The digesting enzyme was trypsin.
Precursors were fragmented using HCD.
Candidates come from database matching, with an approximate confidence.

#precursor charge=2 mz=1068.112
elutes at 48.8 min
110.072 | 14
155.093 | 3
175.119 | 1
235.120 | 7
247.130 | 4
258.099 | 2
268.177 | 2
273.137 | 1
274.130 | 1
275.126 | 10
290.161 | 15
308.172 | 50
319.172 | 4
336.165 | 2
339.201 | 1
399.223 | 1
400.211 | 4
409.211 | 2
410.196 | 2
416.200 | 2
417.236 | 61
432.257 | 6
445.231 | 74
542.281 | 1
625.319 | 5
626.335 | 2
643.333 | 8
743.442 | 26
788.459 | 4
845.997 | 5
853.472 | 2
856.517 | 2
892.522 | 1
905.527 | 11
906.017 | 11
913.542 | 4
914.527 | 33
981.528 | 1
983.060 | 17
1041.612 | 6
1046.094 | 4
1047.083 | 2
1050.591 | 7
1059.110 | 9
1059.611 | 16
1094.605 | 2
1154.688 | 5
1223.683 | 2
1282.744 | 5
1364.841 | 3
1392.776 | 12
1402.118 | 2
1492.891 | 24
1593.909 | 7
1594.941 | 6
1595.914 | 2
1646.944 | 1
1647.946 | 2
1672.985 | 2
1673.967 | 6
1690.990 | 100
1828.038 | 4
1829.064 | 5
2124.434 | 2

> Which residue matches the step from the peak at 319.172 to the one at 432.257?
The gap is 113.085, which matches leucine or isoleucine (L/I), residue mass 113.084.

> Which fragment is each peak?
175.119  y1 +R
319.172  y3 +SG
432.257  y4 +L
743.442  y7 +PTI
856.517  y8 +I
913.542  y9 +G
1041.612  y10 +Q
1154.688  y11 +I
1282.744  y12 +Q
1492.891  y14 +PI
1593.909  y15 +T
1690.990  y16 +P
845.997  y16^2
1828.038  y17 +H
914.527  y17^2
983.060  y18^2 +H
308.172  b3 +GIH
445.231  b4 +H
542.281  b5 +P
643.333  b6 +T
853.472  b8 +PI
981.528  b9 +Q
1094.605  b10 +I
1392.776  b13 +QGI
788.459  y15-18^2
1672.985  y16-18
1673.967  y16-17
905.527  y17-18^2
906.017  y17-17^2
290.161  b3-18
625.319  b6-18
417.236  a4
1059.110  p-18^2
1059.611  p-17^2
235.120  HP internal
247.130  HH-28 internal
275.126  HH internal
336.165  HPT internal
339.201  PIQ internal
110.072  Imm-H

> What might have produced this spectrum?
GIHHPTPIQIQGIPTILSGR (99%)

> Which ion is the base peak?
Assignment for m/z 1690.990: y16, i.e. the last 16 residues (PTPIQIQGIPTILSGR), charge 1+.

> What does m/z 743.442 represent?
The peak at m/z 743.442 is the ion y7, which here means the last 7 residues (PTILSGR), charge 1+.

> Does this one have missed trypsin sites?
Zero missed sites.

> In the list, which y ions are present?
y1, y3, y4, y7, y8, y9, y10, y11, y12, y14, y15, y16, y17 and y18.